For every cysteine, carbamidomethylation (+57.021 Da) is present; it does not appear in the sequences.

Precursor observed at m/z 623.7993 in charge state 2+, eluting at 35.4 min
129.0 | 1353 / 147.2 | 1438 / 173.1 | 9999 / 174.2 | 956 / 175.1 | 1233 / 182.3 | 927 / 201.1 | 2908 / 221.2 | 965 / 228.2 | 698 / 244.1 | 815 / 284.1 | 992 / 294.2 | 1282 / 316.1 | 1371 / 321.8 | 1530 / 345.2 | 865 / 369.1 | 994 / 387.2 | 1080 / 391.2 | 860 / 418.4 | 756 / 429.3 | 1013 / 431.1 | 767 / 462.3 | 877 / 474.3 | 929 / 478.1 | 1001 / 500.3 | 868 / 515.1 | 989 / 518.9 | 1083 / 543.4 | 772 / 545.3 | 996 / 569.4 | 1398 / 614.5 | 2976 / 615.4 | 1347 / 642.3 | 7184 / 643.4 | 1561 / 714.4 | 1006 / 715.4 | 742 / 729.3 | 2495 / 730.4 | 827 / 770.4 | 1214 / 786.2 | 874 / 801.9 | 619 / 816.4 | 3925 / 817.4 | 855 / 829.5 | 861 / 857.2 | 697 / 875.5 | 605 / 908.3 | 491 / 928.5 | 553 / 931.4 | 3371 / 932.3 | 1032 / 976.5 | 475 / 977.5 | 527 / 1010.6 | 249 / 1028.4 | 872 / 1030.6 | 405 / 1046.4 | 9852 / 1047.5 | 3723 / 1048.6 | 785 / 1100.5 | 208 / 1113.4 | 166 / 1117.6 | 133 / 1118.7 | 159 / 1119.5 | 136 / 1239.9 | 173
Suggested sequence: SLDDSSPAEVAR 0.99
Modifications: none
Formula: C50H83N15O22
Monoisotopic mass: 1245.5837 Da
Bond coverage: 9 of 11
From protein: Neural cell adhesion molecule 1a isoform X1 (ncam1a, A0AB32TEP5)
Residues: 892-903
Precursor neutral mass: 1245.584 Da
Residues the ladder does not order: S1-L2, V10-A11
Labelled peaks: a2 = 173.1 | y1 = 175.1 | b2 = 201.1 | y2-H2O = 228.2 | b3 = 316.1 | y6++ = 321.8 | y3 = 345.2 | b4 = 431.1 | y4 = 474.3 | b5-H2O = 500.3 | y5 = 545.3 | y6 = 642.3 | y6 13C = 643.4 | y7 = 729.3 | y7 13C = 730.4 | y8 = 816.4 | y8 13C = 817.4 | y9 = 931.4 | y9 13C = 932.3 | y10 = 1046.4 | y10 13C = 1047.5

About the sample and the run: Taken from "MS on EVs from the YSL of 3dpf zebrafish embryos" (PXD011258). Sample: Danio rerio. Conditions of this sample: material: extracellular vesicles. The digestion used trypsin. MS instrument: LTQ Orbitrap | fragmentation: HCD. MS2 resolution: low (0.5 m/z tolerance).